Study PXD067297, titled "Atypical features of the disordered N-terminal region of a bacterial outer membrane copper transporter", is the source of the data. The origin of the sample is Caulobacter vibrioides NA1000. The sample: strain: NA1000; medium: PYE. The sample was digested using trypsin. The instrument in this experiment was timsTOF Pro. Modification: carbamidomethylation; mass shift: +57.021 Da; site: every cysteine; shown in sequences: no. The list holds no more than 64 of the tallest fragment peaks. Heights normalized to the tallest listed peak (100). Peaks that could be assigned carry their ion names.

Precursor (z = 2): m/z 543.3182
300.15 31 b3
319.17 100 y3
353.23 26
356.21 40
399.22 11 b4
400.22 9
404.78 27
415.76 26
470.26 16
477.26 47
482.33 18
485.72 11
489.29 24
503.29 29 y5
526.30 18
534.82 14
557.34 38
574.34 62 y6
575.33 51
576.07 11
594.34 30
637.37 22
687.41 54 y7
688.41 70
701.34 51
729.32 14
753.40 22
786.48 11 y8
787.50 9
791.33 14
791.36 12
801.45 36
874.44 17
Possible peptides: {"ADLVLAALGSR": 0.99}
Precursor mass error: -2.0 ppm; Intensity explained: 31%; Bonds covered: 5 of 10; Order taken from the database: A1-L3, A7-L8, G9-R11